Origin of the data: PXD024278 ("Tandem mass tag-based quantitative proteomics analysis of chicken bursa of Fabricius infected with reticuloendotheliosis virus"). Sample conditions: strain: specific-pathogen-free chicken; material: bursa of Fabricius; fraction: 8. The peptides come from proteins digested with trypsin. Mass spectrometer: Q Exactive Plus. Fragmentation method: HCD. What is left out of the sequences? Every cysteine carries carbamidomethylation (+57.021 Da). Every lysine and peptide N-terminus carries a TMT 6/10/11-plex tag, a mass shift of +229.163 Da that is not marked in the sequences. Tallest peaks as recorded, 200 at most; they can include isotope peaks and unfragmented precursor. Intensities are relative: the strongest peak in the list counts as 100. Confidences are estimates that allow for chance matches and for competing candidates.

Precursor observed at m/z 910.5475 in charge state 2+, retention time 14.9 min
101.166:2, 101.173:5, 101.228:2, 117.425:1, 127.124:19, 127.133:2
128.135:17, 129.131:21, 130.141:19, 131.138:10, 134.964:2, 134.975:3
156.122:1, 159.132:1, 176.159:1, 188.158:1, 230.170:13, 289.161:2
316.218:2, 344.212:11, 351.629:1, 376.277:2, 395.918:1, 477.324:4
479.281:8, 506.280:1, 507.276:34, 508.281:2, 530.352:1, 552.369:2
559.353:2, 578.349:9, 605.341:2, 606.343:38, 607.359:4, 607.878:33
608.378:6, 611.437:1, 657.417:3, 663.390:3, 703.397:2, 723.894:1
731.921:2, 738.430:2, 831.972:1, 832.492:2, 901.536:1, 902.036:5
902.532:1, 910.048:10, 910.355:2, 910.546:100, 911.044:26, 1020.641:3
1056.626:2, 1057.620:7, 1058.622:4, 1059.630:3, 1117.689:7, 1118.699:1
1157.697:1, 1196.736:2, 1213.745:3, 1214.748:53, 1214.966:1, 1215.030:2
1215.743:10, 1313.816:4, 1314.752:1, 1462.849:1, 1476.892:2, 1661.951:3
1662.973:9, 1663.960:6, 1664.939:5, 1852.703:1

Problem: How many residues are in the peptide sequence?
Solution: 10 amino acid residues.

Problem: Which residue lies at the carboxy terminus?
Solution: K, lysine.

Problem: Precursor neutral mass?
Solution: The neutral mass is 1819.080 Da, from (m/z − 1.00728) × 2.

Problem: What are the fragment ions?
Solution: reporter = 127.12; reporter = 127.13; reporter = 128.14; reporter = 129.13; reporter = 130.14; reporter = 131.14; whole tag = 230.17; a1 = 316.22; b1 = 344.21; y1 = 376.28; y2 = 477.32; a2 = 479.28; b2 = 507.28; b2 M+1 = 508.28; PPK internal = 552.37; y6(2+) = 559.35; a3 = 578.35; b3 = 606.34; b7(2+) = 607.88; b7(2+) M+1 = 608.38; y8(2+) = 657.42; y4 = 663.39; b4 = 703.40; PPKGE internal = 738.43; p-18(2+) = 901.54; p-17(2+) = 902.04; p-17(2+) M+1 = 902.53; p(2+) = 910.55; p(2+) M+1 = 911.04; y5 = 1020.64; y6 = 1117.69; y6 M+1 = 1118.70; b6 = 1157.70; b7-18 = 1196.74; b7 = 1214.75; b7 M+1 = 1215.74; y8 = 1313.82; y9 = 1476.89

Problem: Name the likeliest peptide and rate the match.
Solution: NYVPPKGETK
Certainty: 99%

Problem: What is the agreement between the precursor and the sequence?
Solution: Calculated m/z: 910.5479; error: -0.4 ppm.

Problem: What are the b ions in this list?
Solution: b1, b2, b3, b4, b6 and b7.

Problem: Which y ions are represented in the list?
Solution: y1, y2, y4, y5, y6, y8 and y9.

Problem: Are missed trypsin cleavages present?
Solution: 1; cleavage was missed after K6.